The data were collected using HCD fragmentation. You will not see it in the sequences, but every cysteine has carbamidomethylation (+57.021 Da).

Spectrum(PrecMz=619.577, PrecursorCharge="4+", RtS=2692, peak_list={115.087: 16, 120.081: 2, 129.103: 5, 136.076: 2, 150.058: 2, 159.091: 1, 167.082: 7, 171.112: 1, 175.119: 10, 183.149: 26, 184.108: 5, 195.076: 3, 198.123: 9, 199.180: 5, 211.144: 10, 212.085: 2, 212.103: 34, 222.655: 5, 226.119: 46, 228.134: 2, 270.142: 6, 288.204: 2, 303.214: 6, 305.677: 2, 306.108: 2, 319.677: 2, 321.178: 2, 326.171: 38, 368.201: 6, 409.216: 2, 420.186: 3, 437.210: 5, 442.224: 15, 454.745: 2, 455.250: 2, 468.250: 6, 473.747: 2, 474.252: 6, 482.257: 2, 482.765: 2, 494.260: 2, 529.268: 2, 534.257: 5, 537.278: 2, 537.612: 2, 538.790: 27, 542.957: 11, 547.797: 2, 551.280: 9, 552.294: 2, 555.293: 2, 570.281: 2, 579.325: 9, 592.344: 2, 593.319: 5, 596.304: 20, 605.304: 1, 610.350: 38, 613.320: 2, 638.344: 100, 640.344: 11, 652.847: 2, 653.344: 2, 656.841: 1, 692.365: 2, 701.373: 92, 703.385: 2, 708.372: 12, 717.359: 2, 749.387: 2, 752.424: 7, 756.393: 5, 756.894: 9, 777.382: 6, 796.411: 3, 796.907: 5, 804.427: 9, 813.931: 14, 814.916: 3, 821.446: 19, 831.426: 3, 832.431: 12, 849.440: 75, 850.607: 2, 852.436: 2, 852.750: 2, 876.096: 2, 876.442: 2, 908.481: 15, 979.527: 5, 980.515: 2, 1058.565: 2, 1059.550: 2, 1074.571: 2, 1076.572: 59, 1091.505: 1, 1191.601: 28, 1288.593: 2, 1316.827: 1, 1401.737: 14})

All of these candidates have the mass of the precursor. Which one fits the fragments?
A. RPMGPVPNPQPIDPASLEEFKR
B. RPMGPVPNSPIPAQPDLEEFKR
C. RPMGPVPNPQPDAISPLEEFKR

Answer A: RPMGPVPNPQPIDPASLEEFKR.

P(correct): 99%
Explained peaks:
* 120.081 = Imm-F
* 175.119 = y1
* 183.149 = internal PI-CO
* 184.108 = internal PN-CO
* 198.123 = internal PQ-CO
* 211.144 = internal PI
* 212.103 = internal PN
* 226.119 = internal PQ
* 270.142 = b5^2+
* 303.214 = y2
* 319.677 = b6^2+
* 326.171 = internal PID
* 368.201 = b7^2+
* 442.224 = b4
* 454.745 = y7^2+
* 455.250 = y7^2+ isotope
* 473.747 = b9^2+
* 494.260 = internal PIDPA
* 529.268 = b10-NH3^2+
* 534.257 = internal EEFK
* 538.790 = y9^2+
* 542.957 = y14^3+
* 551.280 = internal PQPID
* 579.325 = y4
* 596.304 = y10^2+
* 610.350 = a6
* 613.320 = y16^3+
* 638.344 = b6
* 652.847 = y11^2+
* 653.344 = y11^2+ isotope
* 692.365 = y12-H2O^2+
* 701.373 = y12^2+
* 708.372 = y5
* 756.393 = y13-H2O^2+
* 756.894 = y13-NH3^2+
* 804.427 = y6-NH3
* 813.931 = y14^2+
* 821.446 = y6
* 831.426 = b8-H2O
* 849.440 = b8
* 908.481 = y7
* 979.527 = y8
* 1058.565 = y9-H2O
* 1059.550 = y9-NH3
* 1076.572 = y9
* 1191.601 = y10
* 1401.737 = y12